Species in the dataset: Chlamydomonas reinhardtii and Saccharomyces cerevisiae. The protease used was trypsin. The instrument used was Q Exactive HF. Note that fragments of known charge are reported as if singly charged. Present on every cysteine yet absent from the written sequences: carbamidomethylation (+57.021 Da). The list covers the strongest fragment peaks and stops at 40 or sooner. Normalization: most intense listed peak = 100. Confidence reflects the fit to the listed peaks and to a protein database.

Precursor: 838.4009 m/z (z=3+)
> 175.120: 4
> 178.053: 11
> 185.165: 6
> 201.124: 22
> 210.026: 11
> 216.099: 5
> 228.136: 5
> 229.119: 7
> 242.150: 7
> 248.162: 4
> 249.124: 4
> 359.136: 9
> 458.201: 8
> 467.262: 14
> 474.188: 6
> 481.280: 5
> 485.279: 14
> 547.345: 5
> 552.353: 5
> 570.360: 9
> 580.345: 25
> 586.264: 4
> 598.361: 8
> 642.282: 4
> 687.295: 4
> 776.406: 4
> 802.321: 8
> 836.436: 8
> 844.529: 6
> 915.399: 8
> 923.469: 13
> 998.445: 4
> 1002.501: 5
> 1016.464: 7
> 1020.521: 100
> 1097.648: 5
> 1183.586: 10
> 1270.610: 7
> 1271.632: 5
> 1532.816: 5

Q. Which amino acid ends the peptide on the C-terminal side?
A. Lysine (K).

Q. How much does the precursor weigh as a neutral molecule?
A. Subtract 1.00728 from the m/z and multiply the result by 3: 2512.181 Da.

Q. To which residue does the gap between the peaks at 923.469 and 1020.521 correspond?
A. The observed gap, 97.052, agrees with the residue mass of proline (P), 97.053.

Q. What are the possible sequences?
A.
1. DISNQEDITNISYPSSSDSVLTK, firm, 99%

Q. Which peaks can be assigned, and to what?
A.
mz,ion
201.124,a2
216.099,int TN
228.136,int NI
229.119,b2
248.162,y2
547.345,y5
687.295,b6
802.321,b7
836.436,y8
915.399,b8
923.469,y9
998.445,b9-H2O
1002.501,y10-H2O
1020.521,y10
1183.586,y11
1270.610,y12

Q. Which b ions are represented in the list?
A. b2, b6, b7 and b8.

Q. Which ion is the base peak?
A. At m/z 1020.521 the ion is y10, which denotes the last 10 residues (PSSSDSVLTK), charge 1+.